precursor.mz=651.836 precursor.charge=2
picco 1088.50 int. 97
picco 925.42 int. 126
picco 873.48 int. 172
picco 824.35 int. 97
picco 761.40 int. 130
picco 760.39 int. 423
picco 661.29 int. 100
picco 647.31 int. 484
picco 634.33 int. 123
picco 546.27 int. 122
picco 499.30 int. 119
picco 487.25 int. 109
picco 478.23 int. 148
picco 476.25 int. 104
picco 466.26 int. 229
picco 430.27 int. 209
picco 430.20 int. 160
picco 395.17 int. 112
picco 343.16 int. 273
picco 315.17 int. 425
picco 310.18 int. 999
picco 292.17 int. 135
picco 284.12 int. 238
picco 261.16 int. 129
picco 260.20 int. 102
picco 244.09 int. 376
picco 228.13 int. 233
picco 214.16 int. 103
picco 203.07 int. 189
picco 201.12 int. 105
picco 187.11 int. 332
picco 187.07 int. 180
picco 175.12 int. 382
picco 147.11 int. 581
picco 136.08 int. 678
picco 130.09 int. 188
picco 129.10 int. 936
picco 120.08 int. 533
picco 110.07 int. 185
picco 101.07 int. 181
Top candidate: N(deam)SVQIIGNNTNK
Posterior probability: 98%
Modified residues: deamidation on N1; Matched intensity: 40%; Bond coverage: 7 of 11; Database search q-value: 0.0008; Measured neutral mass: 1301.657 Da; Residues the ladder does not order: N1-S2, V3-Q4, G7-N8, N9-T10
Matched peaks:
- 101.07: immonium Q
- 129.10: y1-H2O
- 130.09: y1-NH3
- 147.11: y1
- 203.07: b2
- 261.16: y2
- 284.12: b3-H2O
- 315.17: int. SVQ
- 430.20: b4
- 476.25: y4
- 647.31: y6
- 760.39: y7
- 873.48: y8

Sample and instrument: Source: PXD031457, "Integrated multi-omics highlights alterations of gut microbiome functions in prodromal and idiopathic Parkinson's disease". Fecal proteins reduced (DTT), alkylated (iodoacetamide), SP3 bead clean-up, trypsin digestion, two peptide elution fractions; nanoLC on Acclaim PepMap C18 coupled via TriVersa NanoMate to Q Exactive HF, full MS 350-1550 m/z at 120,000 resolution, label-free. Recorded for this sample: organism: human gut metagenome; material: feces. The digest was prepared with trypsin. Mass spectrometer: Q Exactive HF.